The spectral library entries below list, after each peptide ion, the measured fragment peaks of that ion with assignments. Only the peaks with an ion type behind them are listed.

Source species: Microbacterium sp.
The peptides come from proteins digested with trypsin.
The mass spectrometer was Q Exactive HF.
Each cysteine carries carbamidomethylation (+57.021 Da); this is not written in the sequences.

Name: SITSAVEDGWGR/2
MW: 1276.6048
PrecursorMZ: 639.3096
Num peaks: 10
173.128 100 a2
175.119 17 y1
201.123 57 b2
302.169 15 b3
475.241 42 y4
719.306 45 y6
818.373 25 y7
889.416 22 y8
976.453 23 y9
1077.495 61 y10
Reliability: confident, 99%

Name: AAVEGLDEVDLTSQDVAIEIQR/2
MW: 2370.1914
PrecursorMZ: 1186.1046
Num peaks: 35
175.119 16 y1
229.119 14 int. VE
242.150 18 b3
245.076 10 int. DE
286.141 12 int. VEG
303.178 23 y2
344.144 5 int. DEV
353.181 6 b4-H2O
371.192 6 b4
415.184 23 int. EGLD
416.262 35 y3
428.216 6 b5
513.303 11 a6
541.300 17 b6
545.305 74 y4
656.326 14 b7
658.397 22 y5
729.426 47 y6
785.362 26 b8
828.494 24 y7
884.439 15 b9
943.516 16 y8
1071.580 17 y9
1158.614 51 y10
1259.662 63 y11
1260.659 66 y11 13C
1372.735 35 y12
1470.755 6 y13-NH3
1487.775 66 y13
1488.775 100 y13 13C
1586.827 23 y14
1587.840 43 y14 13C
1698.873 4 y15-NH3
1715.867 13 y15
2001.005 4 y18
Reliability: confident, 99%

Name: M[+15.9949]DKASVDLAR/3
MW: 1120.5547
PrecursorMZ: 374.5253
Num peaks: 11
84.081 13 immonium K-NH3
86.097 27 immonium L/I
158.092 6 y1-NH3
175.119 42 y1
229.128 16 y2-NH3
246.156 58 y2
278.658 18 y5-NH3++
359.241 57 y3
474.268 100 y4
549.235 15 b5
731.413 5 y7
Reliability: confident, 99%